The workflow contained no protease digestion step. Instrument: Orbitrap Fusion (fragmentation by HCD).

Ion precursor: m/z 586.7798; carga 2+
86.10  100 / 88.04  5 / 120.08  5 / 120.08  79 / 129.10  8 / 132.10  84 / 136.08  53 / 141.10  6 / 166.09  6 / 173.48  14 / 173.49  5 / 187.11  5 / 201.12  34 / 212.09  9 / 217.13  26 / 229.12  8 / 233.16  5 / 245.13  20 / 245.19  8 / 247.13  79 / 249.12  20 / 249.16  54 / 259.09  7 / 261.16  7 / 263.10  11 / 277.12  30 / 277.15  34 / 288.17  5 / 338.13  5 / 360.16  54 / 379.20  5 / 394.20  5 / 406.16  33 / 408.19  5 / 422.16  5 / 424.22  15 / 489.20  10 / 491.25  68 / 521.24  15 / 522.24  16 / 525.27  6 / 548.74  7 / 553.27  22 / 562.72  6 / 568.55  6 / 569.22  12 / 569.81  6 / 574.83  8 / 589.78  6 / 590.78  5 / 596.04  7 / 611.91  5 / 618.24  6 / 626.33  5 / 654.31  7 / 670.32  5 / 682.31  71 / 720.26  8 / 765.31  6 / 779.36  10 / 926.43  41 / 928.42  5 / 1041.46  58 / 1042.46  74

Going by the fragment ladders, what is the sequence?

A neutral mass of 1171.545 Da follows from the precursor at m/z 586.7798 with charge 2+.

y series read C-terminus first; origin at water plus a proton (19.018):
y1 132.10: +113.08 = L/I
y2 247.13: +115.03 = D
y3 394.20: +147.07 = F
y4 491.25: +97.05 = P
MH+ exceeds the last y ion by 681.30, corresponding to unidentified residues

Start at 1.007 (a proton) and follow the b series from the N-terminus:
b2 277.15: +276.14 = possibly L/I + Y
b3 424.22: +147.07 = F
b4 553.27: +129.05 = E
b5 682.31: +129.04 = E
b6 779.36: +97.05 = P
b7 926.43: +147.07 = F
b8 1041.46: +115.03 = D
End of the b ladder to MH+ - H2O: 113.08 = L/I

The steps fix (276.14 Da)FEEPFDL, where a mass stands for residues that they leave open. Any L could be I.

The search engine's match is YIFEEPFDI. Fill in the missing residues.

276.14 = YI (calculated 276.147)
Peptide mass: 1171.544 Da (calculated).

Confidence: 99%
Interpreted peaks: y1 = 132.10, y2 = 247.13, y3 = 394.20, y4 = 491.25, b2 = 277.15, b3 = 424.22, b4 = 553.27, b5 = 682.31, b6 = 779.36, b7 = 926.43, b8 = 1041.46, y2-H2O = 229.12, a2 = 249.16, a4 = 525.27, a5 = 654.31, internal PF-CO = 217.13, internal IF-CO = 233.16, internal PF = 245.13, internal FE-CO = 249.12, internal EE = 259.09, internal IF = 261.16, internal FD = 263.10, internal FE = 277.12, internal PFD = 360.16, internal FEE = 406.16, internal EPFD = 489.20, L/I immonium = 86.10, D immonium = 88.04, F immonium = 120.08, Y immonium = 136.08, b8 13C = 1042.46